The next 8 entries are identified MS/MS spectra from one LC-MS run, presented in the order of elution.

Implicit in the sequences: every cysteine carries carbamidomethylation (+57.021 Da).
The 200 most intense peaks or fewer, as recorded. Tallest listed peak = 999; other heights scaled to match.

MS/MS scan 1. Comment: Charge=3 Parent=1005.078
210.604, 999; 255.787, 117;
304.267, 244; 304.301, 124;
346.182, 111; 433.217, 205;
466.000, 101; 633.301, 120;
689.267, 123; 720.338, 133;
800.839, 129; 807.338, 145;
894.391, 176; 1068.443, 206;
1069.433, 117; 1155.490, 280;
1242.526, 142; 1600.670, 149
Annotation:
346.182: y4
433.217: y5
633.301: y7
689.267: b8-H2O
720.338: y8
800.839: y18++
894.391: y10
1068.443: y12
1155.490: y13
1242.526: y14
1600.670: y18
Peptide: SPSSSSSSPSSSSSSSPSSSSSSSSSSAESGGGR
Confidence in the match: 0.90
Other contenders: none
Elemental formula: C110H181N37O62; Bonds covered: 9 of 33; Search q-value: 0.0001; Taxon: Toxoplasma gondii

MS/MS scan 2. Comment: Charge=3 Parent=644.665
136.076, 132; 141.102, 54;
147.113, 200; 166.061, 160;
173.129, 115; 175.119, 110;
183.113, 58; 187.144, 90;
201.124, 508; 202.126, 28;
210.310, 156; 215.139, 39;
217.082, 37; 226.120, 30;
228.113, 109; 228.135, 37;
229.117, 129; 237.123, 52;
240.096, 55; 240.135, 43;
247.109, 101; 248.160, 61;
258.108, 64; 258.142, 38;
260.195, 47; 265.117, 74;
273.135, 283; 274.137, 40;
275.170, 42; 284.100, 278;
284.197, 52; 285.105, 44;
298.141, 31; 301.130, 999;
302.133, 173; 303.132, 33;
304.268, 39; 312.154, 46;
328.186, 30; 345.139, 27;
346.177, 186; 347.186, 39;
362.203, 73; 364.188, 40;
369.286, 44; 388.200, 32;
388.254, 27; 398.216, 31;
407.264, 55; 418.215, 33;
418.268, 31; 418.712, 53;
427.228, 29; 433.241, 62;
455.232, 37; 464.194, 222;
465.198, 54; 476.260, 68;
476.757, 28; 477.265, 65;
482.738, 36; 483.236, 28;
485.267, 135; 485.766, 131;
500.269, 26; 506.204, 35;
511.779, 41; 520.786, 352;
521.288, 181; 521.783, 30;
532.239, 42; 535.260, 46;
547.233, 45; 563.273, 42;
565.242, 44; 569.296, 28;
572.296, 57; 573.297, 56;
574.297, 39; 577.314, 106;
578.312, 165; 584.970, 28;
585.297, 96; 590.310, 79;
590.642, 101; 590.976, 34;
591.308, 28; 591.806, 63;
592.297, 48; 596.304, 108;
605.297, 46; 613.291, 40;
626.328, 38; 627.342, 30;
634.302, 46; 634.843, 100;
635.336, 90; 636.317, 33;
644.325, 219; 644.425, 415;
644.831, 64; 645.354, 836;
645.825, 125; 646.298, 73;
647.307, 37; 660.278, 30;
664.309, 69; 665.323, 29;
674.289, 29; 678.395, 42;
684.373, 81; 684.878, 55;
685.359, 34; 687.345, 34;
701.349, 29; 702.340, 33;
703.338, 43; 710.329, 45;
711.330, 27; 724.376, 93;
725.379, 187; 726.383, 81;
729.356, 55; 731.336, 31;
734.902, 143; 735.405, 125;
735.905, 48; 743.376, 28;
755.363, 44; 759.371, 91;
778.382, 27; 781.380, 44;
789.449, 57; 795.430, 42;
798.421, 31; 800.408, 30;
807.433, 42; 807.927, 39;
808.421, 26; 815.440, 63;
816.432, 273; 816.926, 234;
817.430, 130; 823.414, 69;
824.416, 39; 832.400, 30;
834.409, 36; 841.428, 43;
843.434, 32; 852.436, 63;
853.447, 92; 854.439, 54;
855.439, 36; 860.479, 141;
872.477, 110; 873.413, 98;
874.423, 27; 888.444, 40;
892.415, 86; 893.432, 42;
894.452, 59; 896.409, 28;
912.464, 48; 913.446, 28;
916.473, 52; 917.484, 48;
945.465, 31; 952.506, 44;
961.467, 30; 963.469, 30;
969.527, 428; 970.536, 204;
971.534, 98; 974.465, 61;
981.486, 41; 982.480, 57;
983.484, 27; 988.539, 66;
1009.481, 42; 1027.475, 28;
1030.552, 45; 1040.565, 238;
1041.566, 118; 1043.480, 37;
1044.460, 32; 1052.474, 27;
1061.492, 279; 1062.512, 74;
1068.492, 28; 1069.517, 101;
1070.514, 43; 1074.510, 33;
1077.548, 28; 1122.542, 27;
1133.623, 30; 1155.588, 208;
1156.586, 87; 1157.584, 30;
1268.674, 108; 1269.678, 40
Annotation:
136.076: Y immonium
147.113: y1
173.129: TV-CO internal
183.113: TV-H2O internal
201.124: TV internal
202.126: TV internal 13C
226.120: APG internal
229.117: ID internal
237.123: YT-CO internal
247.109: YT-H2O internal
260.195: y2
265.117: YT internal
273.135: a2
274.137: a2 13C
301.130: b2
302.133: b2 13C
328.186: VID internal
346.177: YTV-H2O internal
364.188: YTV internal
407.264: y3
464.194: b3
465.198: b3 13C
476.260: y8-H2O++
485.267: y8++
485.766: y8++ 13C
511.779: y9-H2O++
520.786: y9++
521.288: y9++ 13C
547.233: b4-H2O
565.242: b4
569.296: y10-H2O++
590.310: y15+++
590.642: y15+++ 13C
590.976: y15+++ 13C2
591.308: y15+++ 13C3
626.328: y11-NH3++
634.843: y11++
636.317: a5
646.298: b5-H2O
647.307: b5-H2O 13C
664.309: b5
678.395: y5
684.373: y12++
684.878: y12++ 13C
734.902: y13++
735.405: y13++ 13C
735.905: y13++ 13C2
759.371: b6-H2O
798.421: y6-NH3
807.433: y14-H2O++
815.440: y6
816.432: y14++
872.477: y7
892.415: b7
893.432: b15++
952.506: y8-NH3
963.469: b8
969.527: y8
970.536: y8 13C
971.534: y8 13C2
1040.565: y9
1041.566: y9 13C
1155.588: y10
1156.586: y10 13C
1157.584: y10 13C2
1268.674: y11
1269.678: y11 13C
Peptide: YHYTVIDAPGHRDFIK
Confidence in the match: 0.99
Other contenders: none
Elemental formula: C90H130N24O24; Bonds covered: 14 of 15; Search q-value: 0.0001

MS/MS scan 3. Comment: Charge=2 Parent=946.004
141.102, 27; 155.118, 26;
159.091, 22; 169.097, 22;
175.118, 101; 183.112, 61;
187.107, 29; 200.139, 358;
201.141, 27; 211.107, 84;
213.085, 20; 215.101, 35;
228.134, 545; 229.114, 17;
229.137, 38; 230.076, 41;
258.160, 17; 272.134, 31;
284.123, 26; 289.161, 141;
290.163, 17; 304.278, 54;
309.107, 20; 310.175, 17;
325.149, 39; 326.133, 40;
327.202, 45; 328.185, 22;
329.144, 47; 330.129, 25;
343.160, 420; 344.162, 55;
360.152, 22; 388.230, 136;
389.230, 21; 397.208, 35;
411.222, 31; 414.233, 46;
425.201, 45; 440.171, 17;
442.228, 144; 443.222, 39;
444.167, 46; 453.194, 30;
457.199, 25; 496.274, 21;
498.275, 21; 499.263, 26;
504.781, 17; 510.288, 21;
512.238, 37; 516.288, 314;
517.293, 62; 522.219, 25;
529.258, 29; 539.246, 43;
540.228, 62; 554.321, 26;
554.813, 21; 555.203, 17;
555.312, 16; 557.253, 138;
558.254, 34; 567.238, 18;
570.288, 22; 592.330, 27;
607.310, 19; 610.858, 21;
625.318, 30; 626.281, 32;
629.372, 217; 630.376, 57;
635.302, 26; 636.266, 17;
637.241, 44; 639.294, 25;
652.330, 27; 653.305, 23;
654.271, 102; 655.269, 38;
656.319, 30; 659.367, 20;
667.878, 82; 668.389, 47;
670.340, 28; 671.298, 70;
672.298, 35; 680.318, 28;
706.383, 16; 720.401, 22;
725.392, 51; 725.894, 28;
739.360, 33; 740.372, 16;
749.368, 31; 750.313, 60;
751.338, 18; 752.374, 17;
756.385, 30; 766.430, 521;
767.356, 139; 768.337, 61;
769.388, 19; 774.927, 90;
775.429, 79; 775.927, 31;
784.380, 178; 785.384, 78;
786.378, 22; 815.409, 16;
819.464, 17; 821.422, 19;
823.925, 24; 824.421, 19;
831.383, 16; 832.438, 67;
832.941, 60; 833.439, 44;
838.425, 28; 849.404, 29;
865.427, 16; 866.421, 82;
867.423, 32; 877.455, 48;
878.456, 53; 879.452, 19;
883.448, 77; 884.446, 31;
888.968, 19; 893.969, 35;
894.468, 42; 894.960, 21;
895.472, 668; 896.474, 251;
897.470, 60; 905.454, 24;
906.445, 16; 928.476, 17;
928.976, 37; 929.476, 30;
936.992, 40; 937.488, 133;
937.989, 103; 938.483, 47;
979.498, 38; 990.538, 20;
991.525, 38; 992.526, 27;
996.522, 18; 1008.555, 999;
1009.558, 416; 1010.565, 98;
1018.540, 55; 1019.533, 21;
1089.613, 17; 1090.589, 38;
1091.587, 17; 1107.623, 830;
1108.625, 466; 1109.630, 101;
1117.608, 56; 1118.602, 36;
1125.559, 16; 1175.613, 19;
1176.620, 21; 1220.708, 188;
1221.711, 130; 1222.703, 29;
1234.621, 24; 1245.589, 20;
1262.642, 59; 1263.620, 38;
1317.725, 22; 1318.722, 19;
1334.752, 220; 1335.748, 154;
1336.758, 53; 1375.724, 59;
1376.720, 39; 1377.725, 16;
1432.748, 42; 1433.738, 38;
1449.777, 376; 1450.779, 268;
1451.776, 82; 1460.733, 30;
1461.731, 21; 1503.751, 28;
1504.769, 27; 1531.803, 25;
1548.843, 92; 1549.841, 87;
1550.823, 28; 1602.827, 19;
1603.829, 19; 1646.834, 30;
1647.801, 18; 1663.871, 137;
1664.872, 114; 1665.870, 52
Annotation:
175.118: y1
187.107: DV-CO internal
200.139: a2
201.141: a2 13C
211.107: b2-NH3
215.101: DV internal
228.134: b2
229.137: b2 13C
230.076: DN internal
272.134: y2-NH3
289.161: y2
290.163: y2 13C
325.149: b3-H2O
326.133: b3-NH3
327.202: NLV internal
328.185: LDV internal
329.144: VDN internal
330.129: DVD internal
343.160: b3
344.162: b3 13C
388.230: y3
389.230: y3 13C
414.233: a4
425.201: b4-NH3
442.228: b4
498.275: y4-H2O
499.263: y4-NH3
504.781: y8++
516.288: y4
517.293: y4 13C
529.258: a5
539.246: b5-H2O
540.228: b5-NH3
554.321: y9++
557.253: b5
558.254: b5 13C
610.858: y10++
629.372: y5
630.376: y5 13C
654.271: b6-NH3
655.269: b6-NH3 13C
659.367: y11-NH3++
667.878: y11++
671.298: b6
672.298: b6 13C
725.392: y12++
725.894: y12++ 13C
756.385: a7
766.430: y6
767.356: b7-NH3
774.927: y13++
775.429: y13++ 13C
775.927: y13++ 13C2
784.380: b7
785.384: b7 13C
823.925: y14-NH3++
824.421: y14-NH3++ 13C
832.438: y14++
832.941: y14++ 13C
833.439: y14++ 13C2
866.421: b8-NH3
867.423: b8-NH3 13C
877.455: y7-H2O
878.456: y7-H2O 13C
879.452: y7-H2O 13C2
883.448: b8
884.446: b8 13C
895.472: y7
896.474: y7 13C
897.470: y7 13C2
936.992: precursor-H2O++
937.488: precursor-NH3++
937.989: precursor-NH3++ 13C
938.483: precursor-NH3++ 13C2
979.498: b9-NH3
990.538: y8-H2O
991.525: y8-NH3
992.526: y8-NH3 13C
1008.555: y8
1009.558: y8 13C
1010.565: y8 13C2
1089.613: y9-H2O
1090.589: y9-NH3
1091.587: y9-NH3 13C
1107.623: y9
1108.625: y9 13C
1109.630: y9 13C2
1220.708: y10
1221.711: y10 13C
1262.642: b11
1317.725: y11-NH3
1318.722: y11-NH3 13C
1334.752: y11
1335.748: y11 13C
1336.758: y11 13C2
1375.724: b12
1376.720: b12 13C
1377.725: b12 13C2
1432.748: y12-NH3
1449.777: y12
1450.779: y12 13C
1451.776: y12 13C2
1548.843: y13
1549.841: y13 13C
1646.834: y14-NH3
1663.871: y14
1664.872: y14 13C
1665.870: y14 13C2
Peptide: NLDVDNLVIEHIQVNR
Confidence in the match: 0.99
Other contenders: none
Elemental formula: C81H135N25O27; Bonds covered: 14 of 15; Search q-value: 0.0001; Taxon: Toxoplasma gondii

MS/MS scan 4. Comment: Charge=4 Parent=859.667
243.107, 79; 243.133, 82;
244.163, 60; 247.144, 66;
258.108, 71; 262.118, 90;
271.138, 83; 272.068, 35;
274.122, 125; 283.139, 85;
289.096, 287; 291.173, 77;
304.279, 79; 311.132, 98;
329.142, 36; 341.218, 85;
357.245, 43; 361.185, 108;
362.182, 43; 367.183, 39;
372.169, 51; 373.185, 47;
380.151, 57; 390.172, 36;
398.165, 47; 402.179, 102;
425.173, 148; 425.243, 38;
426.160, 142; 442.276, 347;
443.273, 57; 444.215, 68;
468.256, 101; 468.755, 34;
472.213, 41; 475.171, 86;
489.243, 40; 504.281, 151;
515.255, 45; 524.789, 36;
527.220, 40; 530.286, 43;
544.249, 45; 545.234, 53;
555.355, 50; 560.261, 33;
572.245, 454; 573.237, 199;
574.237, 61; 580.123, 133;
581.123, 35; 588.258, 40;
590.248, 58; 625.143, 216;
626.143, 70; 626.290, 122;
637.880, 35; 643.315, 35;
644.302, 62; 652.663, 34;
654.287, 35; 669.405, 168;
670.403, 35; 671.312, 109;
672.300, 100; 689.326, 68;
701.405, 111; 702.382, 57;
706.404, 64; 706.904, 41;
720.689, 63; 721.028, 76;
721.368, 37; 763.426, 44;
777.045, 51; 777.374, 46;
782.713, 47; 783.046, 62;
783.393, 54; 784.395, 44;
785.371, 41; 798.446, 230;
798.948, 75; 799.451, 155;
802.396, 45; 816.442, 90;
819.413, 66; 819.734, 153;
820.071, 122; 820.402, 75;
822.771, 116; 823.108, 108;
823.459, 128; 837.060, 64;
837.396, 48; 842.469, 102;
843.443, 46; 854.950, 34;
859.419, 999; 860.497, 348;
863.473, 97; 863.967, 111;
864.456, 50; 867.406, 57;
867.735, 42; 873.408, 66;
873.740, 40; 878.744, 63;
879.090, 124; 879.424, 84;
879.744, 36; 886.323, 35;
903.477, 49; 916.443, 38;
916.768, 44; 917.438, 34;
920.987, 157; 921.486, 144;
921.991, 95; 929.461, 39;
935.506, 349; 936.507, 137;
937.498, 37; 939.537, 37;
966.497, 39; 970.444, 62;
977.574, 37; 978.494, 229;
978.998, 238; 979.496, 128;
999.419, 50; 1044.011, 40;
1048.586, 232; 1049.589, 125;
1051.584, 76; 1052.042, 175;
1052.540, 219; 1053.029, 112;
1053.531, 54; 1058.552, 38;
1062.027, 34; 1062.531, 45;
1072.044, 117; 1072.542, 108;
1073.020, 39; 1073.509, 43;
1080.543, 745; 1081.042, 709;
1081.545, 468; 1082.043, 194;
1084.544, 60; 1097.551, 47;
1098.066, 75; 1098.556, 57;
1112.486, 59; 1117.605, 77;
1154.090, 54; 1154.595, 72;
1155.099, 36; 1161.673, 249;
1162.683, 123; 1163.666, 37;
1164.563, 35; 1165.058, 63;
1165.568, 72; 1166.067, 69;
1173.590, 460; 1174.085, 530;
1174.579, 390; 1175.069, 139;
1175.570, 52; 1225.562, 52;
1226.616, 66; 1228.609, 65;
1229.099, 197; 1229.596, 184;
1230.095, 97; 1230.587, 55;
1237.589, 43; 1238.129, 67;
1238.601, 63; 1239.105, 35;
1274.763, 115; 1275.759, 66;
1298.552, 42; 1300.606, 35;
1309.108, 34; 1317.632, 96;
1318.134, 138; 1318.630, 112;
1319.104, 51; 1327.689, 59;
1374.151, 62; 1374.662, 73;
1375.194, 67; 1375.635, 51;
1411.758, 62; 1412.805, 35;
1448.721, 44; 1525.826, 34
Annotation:
243.107: GAN internal
247.144: FV internal
258.108: b3
262.118: NF internal
274.122: IC internal
289.096: CQ internal
311.132: b4-H2O
329.142: b4
361.185: NFV internal
372.169: QWG internal
402.179: ICQ internal
425.173: b5-H2O
425.243: y4-NH3
426.160: b5-NH3
442.276: y4
468.256: y8++
468.755: y8++ 13C
524.789: y9++
555.355: y5
572.245: b6-H2O
573.237: b6-NH3
574.237: b6-NH3 13C
588.258: ICQW internal
590.248: b6
637.880: y11++
652.663: y17+++
669.405: y6
670.403: y6 13C
671.312: b7-H2O
672.300: b7-NH3
689.326: b7
706.404: y12++
706.904: y12++ 13C
720.689: y19+++
721.028: y19+++ 13C
721.368: y19+++ 13C2
763.426: y13++
782.713: y20+++
783.046: y20+++ 13C
785.371: b8-NH3
798.446: y7
799.451: y7 13C
802.396: b8
854.950: y15-NH3++
863.473: y15++
863.967: y15++ 13C
878.744: y22+++
916.443: y23+++
920.987: y16++
921.486: y16++ 13C
921.991: y16++ 13C2
935.506: y8
936.507: y8 13C
978.494: y17++
978.998: y17++ 13C
979.496: y17++ 13C2
1048.586: y9
1049.589: y9 13C
1052.042: y18++
1052.540: y18++ 13C
1072.044: y19-NH3++
1072.542: y19-NH3++ 13C
1080.543: y19++
1081.042: y19++ 13C
1081.545: y19++ 13C2
1082.043: y19++ 13C3
1161.673: y10
1162.683: y10 13C
1164.563: y20-H2O++
1165.058: y20-NH3++
1165.568: y20-NH3++ 13C
1166.067: y20-NH3++ 13C2
1173.590: y20++
1174.085: y20++ 13C
1174.579: y20++ 13C2
1228.609: y21-H2O++
1229.099: y21-NH3++
1229.596: y21-NH3++ 13C
1230.095: y21-NH3++ 13C2
1230.587: y21-NH3++ 13C3
1237.589: y21++
1274.763: y11
1275.759: y11 13C
1309.108: y22-NH3++
1317.632: y22++
1318.134: y22++ 13C
1318.630: y22++ 13C2
1374.151: y23++
1374.662: y23++ 13C
1375.635: b24-NH3++
Peptide: EAGANFVICQWGFDDEANHLLLHENIPAVR
Confidence in the match: 0.99
Other contenders: none
Elemental formula: C153H227N43O46S; Bonds covered: 22 of 29; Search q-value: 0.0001; Taxon: Toxoplasma gondii

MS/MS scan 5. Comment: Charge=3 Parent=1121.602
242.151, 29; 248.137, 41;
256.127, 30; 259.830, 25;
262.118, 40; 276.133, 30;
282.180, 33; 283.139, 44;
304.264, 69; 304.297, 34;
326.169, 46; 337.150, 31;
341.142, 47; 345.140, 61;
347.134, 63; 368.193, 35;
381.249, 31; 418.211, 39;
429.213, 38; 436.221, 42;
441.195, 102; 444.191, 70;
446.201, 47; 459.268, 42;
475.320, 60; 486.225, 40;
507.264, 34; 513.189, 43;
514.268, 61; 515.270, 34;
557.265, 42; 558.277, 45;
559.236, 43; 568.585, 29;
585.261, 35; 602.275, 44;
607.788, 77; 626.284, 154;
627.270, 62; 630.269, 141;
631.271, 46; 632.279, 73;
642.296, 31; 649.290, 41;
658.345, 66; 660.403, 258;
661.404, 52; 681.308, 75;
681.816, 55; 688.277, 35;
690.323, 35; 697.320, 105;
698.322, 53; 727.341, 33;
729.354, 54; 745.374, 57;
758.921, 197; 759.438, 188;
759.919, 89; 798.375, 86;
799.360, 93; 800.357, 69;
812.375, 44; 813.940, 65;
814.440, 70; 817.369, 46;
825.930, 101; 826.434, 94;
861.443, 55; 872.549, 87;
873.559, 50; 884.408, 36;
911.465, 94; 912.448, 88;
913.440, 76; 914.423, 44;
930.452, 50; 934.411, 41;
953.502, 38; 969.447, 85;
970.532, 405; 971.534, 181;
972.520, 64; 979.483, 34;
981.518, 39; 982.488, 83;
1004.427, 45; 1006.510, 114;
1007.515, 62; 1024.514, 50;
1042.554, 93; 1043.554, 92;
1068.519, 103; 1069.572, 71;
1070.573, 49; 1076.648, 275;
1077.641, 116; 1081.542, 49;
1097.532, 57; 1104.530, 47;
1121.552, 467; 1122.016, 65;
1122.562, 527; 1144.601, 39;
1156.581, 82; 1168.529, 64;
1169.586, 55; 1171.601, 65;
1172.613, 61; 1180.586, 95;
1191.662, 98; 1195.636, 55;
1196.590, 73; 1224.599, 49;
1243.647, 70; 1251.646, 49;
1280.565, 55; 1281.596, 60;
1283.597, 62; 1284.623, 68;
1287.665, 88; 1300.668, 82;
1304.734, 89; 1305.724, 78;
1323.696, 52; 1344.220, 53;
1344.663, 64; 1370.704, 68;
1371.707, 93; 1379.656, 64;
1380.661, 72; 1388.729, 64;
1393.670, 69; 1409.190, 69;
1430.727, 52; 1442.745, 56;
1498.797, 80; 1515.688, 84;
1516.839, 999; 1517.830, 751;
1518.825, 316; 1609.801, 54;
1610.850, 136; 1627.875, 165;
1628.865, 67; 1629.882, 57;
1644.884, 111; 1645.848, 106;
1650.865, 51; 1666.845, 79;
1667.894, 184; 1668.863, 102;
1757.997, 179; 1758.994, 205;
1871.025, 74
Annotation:
326.169: PDL internal
341.142: QPD internal
441.195: PDLD internal
475.320: y4
658.345: b7-H2O
660.403: y7
661.404: y7 13C
758.921: y15++
813.940: y16-H2O++
814.440: y16-H2O++ 13C
861.443: b9
872.549: y9
873.559: y9 13C
930.452: b10-H2O
1076.648: y11
1191.662: y12
1304.734: y13
1344.220: y26++
1379.656: b14
1380.661: b14 13C
1498.797: y15-H2O
1516.839: y15
1517.830: y15 13C
1518.825: y15 13C2
1627.875: y16-NH3
1628.865: y16-NH3 13C
1629.882: y16-NH3 13C2
1644.884: y16
1757.997: y17
1758.994: y17 13C
1871.025: y18
Peptide: IVYGGSVNASNSTELILQPDLDGFLVGGASLKK
Confidence in the match: 0.90
Other contenders: none
Elemental formula: C150H244N38O49; Bonds covered: 13 of 32; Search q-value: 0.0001; Taxon: Toxoplasma gondii

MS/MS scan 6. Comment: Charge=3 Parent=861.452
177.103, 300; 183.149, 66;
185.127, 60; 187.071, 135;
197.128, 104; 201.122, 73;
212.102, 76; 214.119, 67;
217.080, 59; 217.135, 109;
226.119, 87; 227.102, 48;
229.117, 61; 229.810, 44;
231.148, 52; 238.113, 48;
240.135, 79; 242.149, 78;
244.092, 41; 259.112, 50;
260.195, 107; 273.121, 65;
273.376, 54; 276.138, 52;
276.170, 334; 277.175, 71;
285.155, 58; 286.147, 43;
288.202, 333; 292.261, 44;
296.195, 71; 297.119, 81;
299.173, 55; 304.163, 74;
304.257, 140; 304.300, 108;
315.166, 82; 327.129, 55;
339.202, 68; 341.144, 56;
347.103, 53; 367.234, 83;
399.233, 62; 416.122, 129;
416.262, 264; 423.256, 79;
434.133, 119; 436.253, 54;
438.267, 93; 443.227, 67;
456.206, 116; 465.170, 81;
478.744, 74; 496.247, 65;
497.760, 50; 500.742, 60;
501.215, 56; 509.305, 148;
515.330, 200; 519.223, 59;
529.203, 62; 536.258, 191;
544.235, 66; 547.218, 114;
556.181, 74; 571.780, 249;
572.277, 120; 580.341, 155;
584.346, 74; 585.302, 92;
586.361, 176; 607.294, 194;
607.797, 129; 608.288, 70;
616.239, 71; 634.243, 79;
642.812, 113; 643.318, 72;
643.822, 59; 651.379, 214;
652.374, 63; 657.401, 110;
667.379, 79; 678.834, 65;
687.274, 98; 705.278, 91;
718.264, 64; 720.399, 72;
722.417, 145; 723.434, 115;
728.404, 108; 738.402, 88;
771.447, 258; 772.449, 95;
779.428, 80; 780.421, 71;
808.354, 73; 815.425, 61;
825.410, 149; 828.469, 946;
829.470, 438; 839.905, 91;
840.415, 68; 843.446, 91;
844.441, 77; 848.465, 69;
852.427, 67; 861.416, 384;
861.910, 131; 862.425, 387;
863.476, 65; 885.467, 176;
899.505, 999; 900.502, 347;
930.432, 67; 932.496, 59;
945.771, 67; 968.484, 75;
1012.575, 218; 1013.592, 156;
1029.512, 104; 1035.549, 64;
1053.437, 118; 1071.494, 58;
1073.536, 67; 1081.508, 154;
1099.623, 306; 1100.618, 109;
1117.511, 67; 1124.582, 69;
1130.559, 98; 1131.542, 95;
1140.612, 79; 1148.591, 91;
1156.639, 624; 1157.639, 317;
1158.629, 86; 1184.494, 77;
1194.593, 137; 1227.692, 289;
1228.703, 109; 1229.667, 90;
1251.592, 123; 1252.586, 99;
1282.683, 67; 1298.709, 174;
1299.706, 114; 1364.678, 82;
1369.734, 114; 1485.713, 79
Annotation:
185.127: LA internal
187.071: b2
197.128: PV internal
201.122: LS internal
214.119: AAA internal
242.149: QL internal
285.155: AAAA internal
288.202: y2
296.195: PVV internal
299.173: AVQ internal
367.234: APVV internal
399.233: y3-NH3
416.122: b4-H2O
416.262: y3
434.133: b4
438.267: PVVAA internal
509.305: PVVAAA internal
515.330: y4
519.223: a5
529.203: b5-H2O
547.218: b5
586.361: y5
616.239: b6-H2O
634.243: b6
657.401: y6
687.274: b7-H2O
705.278: b7
771.447: y7
772.449: y7 13C
828.469: y8
829.470: y8 13C
899.505: y9
900.502: y9 13C
1012.575: y10
1099.623: y11
1100.618: y11 13C
1156.639: y12
1157.639: y12 13C
1227.692: y13
1228.703: y13 13C
1298.709: y14
1299.706: y14 13C
1369.734: y15
Peptide: DASCLSAPVVAAAAAAGSLAGNAAVQLR
Confidence in the match: 0.99
Other contenders: none
Elemental formula: C108H184N34O37S; Bonds covered: 19 of 27; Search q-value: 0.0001; Taxon: Toxoplasma gondii

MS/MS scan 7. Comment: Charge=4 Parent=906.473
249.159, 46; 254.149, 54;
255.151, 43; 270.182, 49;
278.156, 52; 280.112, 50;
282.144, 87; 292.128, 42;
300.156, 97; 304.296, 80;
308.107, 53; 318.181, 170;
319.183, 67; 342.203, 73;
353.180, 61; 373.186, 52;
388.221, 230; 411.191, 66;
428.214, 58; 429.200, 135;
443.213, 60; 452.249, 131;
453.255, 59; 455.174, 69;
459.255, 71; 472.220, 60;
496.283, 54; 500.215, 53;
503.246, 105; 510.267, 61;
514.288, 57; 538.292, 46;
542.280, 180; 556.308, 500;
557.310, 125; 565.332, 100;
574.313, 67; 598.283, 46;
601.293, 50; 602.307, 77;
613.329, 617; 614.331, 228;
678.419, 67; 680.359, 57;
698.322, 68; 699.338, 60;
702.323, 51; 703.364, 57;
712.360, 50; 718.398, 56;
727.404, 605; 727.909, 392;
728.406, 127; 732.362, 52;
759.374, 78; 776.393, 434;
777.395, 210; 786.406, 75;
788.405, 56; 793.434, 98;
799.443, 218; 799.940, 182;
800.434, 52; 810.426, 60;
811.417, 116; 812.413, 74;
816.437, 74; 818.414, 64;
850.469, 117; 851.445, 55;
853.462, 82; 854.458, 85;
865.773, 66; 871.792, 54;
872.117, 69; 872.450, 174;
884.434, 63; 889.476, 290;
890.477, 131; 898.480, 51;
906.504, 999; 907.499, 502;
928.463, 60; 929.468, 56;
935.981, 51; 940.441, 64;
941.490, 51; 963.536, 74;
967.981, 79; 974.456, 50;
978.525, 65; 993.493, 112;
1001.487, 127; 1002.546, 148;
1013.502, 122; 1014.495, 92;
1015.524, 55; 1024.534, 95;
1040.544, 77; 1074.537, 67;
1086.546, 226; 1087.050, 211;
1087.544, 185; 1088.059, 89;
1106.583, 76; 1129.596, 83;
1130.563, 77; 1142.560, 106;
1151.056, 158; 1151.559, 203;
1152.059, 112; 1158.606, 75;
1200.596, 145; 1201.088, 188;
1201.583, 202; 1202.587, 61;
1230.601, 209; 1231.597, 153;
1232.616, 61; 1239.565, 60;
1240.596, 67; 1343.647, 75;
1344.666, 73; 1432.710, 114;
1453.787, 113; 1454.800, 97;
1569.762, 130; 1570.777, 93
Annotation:
270.182: GVL internal
282.144: b3-H2O
300.156: b3
342.203: VEL internal
353.180: PPTG internal
411.191: b4-H2O
429.200: b4
452.249: PPTGV internal
453.255: PPTGV internal 13C
459.255: y5
472.220: PLTC internal
500.215: CPEL internal
503.246: PELY internal
514.288: a5
538.292: y6-H2O
542.280: b5
556.308: y6
557.310: y6 13C
565.332: PPTGVL internal
613.329: y7
614.331: y7 13C
718.398: y15-H2O++
727.404: y15++
727.909: y15++ 13C
728.406: y15++ 13C2
759.374: y8-NH3
776.393: y8
777.395: y8 13C
853.462: b8
854.458: b8 13C
872.450: y9-NH3
889.476: y9
890.477: y9 13C
1013.502: b9
1453.787: y15
1454.800: y15 13C
Peptide: EAVELPLTCPELYQQIGIDPPTGVLLYGPPGTGK
Confidence in the match: 0.90
Other contenders: none
Elemental formula: C165H260N38O51S; Bonds covered: 11 of 33; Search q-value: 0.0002; Taxon: Toxoplasma gondii

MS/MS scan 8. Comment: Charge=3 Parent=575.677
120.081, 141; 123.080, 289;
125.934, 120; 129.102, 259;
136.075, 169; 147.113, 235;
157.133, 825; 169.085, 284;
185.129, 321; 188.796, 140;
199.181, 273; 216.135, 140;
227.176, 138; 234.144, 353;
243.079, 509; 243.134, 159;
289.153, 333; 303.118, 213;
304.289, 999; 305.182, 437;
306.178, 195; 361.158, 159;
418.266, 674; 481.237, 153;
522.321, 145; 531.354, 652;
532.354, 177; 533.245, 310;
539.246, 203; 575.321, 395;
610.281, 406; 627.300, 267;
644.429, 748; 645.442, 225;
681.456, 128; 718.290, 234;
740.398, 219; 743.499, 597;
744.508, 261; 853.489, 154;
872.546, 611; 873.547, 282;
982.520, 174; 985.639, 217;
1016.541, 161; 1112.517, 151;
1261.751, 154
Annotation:
129.102: y1-H2O
147.113: y1
157.133: a2
185.129: b2
199.181: LL-CO internal
216.135: y2-H2O
227.176: LL internal
234.144: y2
243.134: EL internal
305.182: y3
418.266: y4
481.237: b6-NH3
531.354: y5
532.354: y5 13C
610.281: b7-NH3
627.300: b7
644.429: y6
740.398: b8
743.499: y7
744.508: y7 13C
853.489: b9
872.546: y8
873.547: y8 13C
982.520: b10
985.639: y9
Peptide: AIANGAELLEVLLLASK
Confidence in the match: 0.99
Other contenders: none
Elemental formula: C78H137N19O24; Bonds covered: 11 of 16; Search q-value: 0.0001; Taxon: Toxoplasma gondii

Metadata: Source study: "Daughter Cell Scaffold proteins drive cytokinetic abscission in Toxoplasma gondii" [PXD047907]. Species of origin: Toxoplasma gondii GT1. The study characterises Daughter Cell Scaffold proteins (DCS1, DCS2, PP2A-B2/DCS3) needed for cytokinetic abscission in Toxoplasma gondii tachyzoites. HA-tagged auxin-degradable strains and the parental Tir1 strain were used in anti-HA co-immunoprecipitations, with input and bound fractions analysed by mass spectrometry to find interacting partners. Conditions of this sample: material: tachyzoites. Enzymatic digestion was performed using trypsin. Recorded on Q Exactive.